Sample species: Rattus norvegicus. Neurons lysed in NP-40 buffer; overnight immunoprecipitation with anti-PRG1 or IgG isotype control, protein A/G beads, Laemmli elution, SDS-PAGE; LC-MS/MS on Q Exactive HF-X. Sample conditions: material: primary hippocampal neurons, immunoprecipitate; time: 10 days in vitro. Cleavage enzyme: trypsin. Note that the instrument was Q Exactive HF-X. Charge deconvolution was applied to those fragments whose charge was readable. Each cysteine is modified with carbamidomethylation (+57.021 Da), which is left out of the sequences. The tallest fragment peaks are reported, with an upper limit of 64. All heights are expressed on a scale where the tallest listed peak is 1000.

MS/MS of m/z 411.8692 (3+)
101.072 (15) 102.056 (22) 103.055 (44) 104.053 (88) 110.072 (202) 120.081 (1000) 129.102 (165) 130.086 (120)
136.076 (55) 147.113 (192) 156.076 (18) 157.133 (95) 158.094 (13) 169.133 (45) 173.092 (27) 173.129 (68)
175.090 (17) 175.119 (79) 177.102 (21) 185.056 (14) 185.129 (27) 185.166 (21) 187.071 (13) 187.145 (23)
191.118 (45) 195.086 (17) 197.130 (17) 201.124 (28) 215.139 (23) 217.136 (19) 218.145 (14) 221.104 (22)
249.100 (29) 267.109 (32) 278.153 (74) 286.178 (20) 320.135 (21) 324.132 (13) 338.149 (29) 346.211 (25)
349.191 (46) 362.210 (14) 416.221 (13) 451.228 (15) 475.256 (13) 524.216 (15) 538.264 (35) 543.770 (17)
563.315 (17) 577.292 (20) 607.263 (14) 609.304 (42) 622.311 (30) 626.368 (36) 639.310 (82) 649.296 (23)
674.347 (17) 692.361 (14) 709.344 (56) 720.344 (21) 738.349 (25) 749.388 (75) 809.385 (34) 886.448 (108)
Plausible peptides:
- FAEHGETLAMK: high, 99%
Molecular formula: C54H84N14O17S; Monoisotopic mass: 1232.5860 Da; Precursor mass error: -0.2 ppm; Intensity explained: 71%; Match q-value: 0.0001; Taxon: Rattus norvegicus
Assignments: immonium E 102.056, immonium M 104.053, immonium H 110.072, immonium F 120.081, y1-H2O 129.102, y1-NH3 130.086, y1 147.113, internal LA-CO 157.133, internal LA 185.129, internal GE 187.071, internal TL-CO 187.145, a2 191.118, internal HG 195.086, internal TL-H2O 197.130, internal TL 215.139, internal EH-H2O 249.100, internal EH 267.109, y2 278.153, internal TLA 286.178, internal AEH-H2O 320.135, internal EHG 324.132, internal AEH 338.149, y3 349.191, y10²⁺ 543.770, y6-H2O 674.347, y6 692.361, y7 749.388, y8 886.448